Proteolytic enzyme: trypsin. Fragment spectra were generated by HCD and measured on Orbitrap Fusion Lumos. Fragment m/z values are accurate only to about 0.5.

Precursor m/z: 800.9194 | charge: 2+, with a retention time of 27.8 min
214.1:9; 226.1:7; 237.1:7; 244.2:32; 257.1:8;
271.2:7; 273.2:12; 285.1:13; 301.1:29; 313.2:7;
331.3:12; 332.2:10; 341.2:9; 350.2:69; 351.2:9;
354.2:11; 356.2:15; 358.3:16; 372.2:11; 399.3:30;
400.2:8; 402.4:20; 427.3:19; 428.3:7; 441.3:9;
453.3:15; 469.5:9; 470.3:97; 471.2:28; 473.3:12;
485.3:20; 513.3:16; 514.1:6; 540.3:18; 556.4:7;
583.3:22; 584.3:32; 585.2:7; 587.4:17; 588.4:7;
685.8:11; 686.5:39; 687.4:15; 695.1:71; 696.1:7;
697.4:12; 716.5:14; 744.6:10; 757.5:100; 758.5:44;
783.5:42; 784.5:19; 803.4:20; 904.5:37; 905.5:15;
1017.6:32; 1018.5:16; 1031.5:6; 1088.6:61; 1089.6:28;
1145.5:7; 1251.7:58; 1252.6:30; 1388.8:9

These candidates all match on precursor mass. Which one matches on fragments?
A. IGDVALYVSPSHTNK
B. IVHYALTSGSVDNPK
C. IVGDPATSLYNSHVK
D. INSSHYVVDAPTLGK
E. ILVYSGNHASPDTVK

(B)
The b and y ions that match come to 2 for A, 18 for B, 6 for C, 5 for D and 5 for E.

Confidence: high
What each peak is:
- y2-H2O, 226.1
- y2, 244.2
- y3-NH3, 341.2
- b3, 350.2
- b3 isotope, 351.2
- y3, 358.3
- y8(2+), 402.4
- y4, 473.3
- a4, 485.3
- b4, 513.3
- b4 isotope, 514.1
- a5, 556.4
- b5, 584.3
- b5 isotope, 585.2
- y13(2+), 695.1
- b6, 697.4
- y7, 716.5
- y14(2+), 744.6
- y8, 803.4
- y9, 904.5
- y9 isotope, 905.5
- y10, 1017.6
- y10 isotope, 1018.5
- y11, 1088.6
- y11 isotope, 1089.6
- y12, 1251.7
- y12 isotope, 1252.6
- y13, 1388.8